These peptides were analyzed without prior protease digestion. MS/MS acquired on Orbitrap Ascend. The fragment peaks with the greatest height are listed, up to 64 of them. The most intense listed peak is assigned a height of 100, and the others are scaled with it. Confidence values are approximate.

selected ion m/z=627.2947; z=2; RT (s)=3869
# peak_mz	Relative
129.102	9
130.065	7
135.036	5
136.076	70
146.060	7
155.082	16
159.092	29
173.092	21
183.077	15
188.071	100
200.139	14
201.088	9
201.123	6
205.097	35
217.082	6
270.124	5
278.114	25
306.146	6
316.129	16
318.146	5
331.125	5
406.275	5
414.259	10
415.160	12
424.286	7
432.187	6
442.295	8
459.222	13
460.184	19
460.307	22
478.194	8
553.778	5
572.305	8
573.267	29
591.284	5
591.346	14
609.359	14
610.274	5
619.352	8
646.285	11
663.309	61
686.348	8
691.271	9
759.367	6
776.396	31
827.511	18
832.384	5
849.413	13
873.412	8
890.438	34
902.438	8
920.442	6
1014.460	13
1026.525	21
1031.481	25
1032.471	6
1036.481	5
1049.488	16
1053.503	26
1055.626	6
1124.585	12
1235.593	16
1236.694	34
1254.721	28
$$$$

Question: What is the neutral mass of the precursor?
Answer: Multiplying (m/z − 1.00728) by 2 gives a neutral mass of 1252.575 Da.

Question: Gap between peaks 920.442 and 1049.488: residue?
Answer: The residue matching the gap of 129.046 is glutamate (E), residue mass 129.043.

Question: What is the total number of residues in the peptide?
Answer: Length: 10 residues.

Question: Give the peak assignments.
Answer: 205.10 is y1+ +W; 663.31 is y5+; 776.40 is y6+ +I; 890.44 is y7+ +N; 1053.50 is y8+ +Y; 201.09 is b2+ +EA; 478.19 is b4+ +YN; 591.28 is b5+ +I; 920.44 is b8+ +KSN; 1049.49 is b9+ +E; 316.13 is y2-H2O+; 646.29 is y5-NH3+; 759.37 is y6-NH3+; 873.41 is y7-NH3+; 1036.48 is y8-NH3+; 183.08 is b2-H2O+; 460.18 is b4-H2O+; 573.27 is b5-H2O+; 902.44 is b8-H2O+; 1031.48 is b9-H2O+; 1032.47 is b9-NH3+; 173.09 is a2+; 278.11 is internal YN; 331.13 is internal SNE; 459.22 is internal KSNE; 136.08 is imm(Y); 159.09 is imm(W)

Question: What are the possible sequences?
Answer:
1. EAYNIKSNEW [high, 99%]

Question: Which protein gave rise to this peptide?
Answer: Kelch-like protein 2 (KLHL2, O95198), residues 418 to 427.

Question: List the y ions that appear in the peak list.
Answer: y1, y5, y6, y7 and y8.

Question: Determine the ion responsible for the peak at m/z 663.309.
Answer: m/z 663.309, ion y5+, the last 5 residues (KSNEW), charge 1+.

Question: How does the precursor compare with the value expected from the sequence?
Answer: Theoretical m/z = 627.2935, thus error = +1.9 ppm.